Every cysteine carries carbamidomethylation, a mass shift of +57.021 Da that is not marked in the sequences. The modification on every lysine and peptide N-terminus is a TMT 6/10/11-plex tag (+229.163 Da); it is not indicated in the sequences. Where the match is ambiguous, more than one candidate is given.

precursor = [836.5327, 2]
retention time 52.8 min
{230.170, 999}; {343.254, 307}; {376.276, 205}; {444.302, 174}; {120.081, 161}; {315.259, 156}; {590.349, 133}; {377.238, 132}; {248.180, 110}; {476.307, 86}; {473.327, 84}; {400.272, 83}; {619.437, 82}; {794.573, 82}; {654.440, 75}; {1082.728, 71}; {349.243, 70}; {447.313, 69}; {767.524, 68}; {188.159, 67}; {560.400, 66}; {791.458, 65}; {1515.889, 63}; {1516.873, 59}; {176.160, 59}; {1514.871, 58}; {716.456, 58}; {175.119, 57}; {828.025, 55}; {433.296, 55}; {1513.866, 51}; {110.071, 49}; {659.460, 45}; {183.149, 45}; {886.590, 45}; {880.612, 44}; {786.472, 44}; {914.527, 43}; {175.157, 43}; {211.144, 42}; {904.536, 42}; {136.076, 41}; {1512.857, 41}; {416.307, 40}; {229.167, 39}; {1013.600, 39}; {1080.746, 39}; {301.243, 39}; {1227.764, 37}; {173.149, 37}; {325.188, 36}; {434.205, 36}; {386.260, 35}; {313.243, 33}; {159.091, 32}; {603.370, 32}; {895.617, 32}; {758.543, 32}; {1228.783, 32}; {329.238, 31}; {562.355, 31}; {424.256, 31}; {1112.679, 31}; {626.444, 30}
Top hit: FVNPVQVVLAK (prob. 0.99)
Formula: C74[13C]8H136N16[15N]2O18
Intensity explained: 47%
Backbone bonds with an ion: 9 of 10
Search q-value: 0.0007
Neutral mass: 1671.051 Da
Residues whose order the peaks leave open: P4-V5
What each peak is: cleaved tag (230.170) | y1 (376.276) | imm. F (120.081) | b3 (590.349) | b1 (377.238) | b2 (476.307) | y8 (1082.728) | a1 (349.243) | y2 (447.313) | y3 (560.400) | precursor-NH3^2+ (828.025) | y4 (659.460) | y6 (886.590) | b5 (786.472) | b6 (914.527) | b7 (1013.600) | internal-PVQ (325.188) | y5 (758.543) | a3 (562.355) | internal-PVQV (424.256) | b8 (1112.679)

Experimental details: The sample was sourced from Homo sapiens. Experimental condition: run type: fraction series; material: synovial tissue; mixed groups: rheumatoid arthritis pools and osteoarthritis pools; extract: high pH reversed-phase peptide fraction. Digestion: trypsin. Acquired on Q Exactive with HCD.